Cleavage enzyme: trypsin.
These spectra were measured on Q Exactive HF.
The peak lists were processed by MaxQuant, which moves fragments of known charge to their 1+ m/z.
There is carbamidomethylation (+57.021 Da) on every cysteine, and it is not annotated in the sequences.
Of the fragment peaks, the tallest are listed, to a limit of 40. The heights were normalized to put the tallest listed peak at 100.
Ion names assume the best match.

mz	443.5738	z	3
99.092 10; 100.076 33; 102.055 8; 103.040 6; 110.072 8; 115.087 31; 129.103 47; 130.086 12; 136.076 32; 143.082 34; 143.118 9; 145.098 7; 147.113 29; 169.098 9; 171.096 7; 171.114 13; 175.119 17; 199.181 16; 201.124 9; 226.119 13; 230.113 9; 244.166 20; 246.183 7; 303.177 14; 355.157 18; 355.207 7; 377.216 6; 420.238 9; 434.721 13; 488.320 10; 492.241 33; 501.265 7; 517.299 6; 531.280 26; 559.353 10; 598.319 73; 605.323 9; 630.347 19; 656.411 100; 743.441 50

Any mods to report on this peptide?
Nope.

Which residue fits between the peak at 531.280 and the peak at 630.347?
A residue mass of 99.068, that of valine (V), matches the observed gap of 99.067.

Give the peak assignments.
102.055 (immonium E); 129.103 (y(1)-H2O); 130.086 (y(1)-NH3); 147.113 (y(1)); 244.166 (y(2)); 501.265 (y(4)); 531.280 (b(5)); 598.319 (y(5)); 630.347 (b(6))

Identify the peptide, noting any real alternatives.
KTATEVTPQEPK - firm, 99%

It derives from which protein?
DNA-directed RNA polymerases I and III subunit RPAC2 (RPC19, P28000, Saccharomyces cerevisiae), residues 9 to 20.

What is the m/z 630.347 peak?
m/z 630.347 is due to b(6), that is, the first 6 residues (KTATEV), charge 1+.

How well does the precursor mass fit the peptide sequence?
+0.9 ppm, based on a calculated m/z of 443.5734.

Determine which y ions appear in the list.
y1, y2, y4 and y5.